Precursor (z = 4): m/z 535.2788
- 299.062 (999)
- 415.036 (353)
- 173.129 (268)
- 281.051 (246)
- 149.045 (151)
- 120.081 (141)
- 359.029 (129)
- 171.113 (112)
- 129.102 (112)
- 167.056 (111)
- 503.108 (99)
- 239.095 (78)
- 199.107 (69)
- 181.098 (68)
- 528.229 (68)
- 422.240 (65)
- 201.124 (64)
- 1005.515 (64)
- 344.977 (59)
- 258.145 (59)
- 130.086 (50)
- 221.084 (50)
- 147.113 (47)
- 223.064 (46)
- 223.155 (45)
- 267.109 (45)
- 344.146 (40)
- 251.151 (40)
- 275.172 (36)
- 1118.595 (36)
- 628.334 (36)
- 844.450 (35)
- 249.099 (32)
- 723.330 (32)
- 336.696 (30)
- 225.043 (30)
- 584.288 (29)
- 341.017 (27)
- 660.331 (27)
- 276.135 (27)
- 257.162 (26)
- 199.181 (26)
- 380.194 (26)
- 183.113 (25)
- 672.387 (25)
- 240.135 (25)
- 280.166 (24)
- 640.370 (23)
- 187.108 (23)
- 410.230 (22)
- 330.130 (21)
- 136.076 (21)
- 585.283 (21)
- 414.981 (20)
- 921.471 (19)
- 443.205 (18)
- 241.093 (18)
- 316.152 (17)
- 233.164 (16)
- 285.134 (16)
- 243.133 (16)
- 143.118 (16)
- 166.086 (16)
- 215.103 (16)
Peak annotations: y1 147.11, y2 275.17, y3 422.24, y5 672.39, y5^2+ 336.70, y6^2+ 410.23, y8 1005.52, y9 1118.60, y10^2+ 628.33, b2 199.11, b5 528.23, b12^2+ 660.33, y1-18 129.10, y1-17 130.09, y2-18 257.16, y2-17 258.15, b2-18 181.10, b3-18 280.17, a2 171.11, internal TVD 316.15, internal VDD 330.13, internal DDI 344.15, internal LEH 380.19, Imm-F 120.08
Candidates:
1. PTVDDILEHIGEFHLFQK, high
Modified residues: none
Mass error: +0.8 ppm
Explained intensity: 27%
Bond coverage: 10 of 17
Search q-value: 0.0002
Protein match: Solute carrier family 22 member 2 (Slc22a2, O70577)
Position in protein: 2-19
Species: Mus musculus
Precursor neutral mass: 2137.086 Da

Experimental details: Sample: Mus musculus. Conditions of this sample: material: kidney mitochondrial membranes; genotype: wild type; health: healthy; time: age 4-5 weeks. Protein cleavage by trypsin. The measurements used Q Exactive HF as the mass spectrometer and HCD for fragmentation.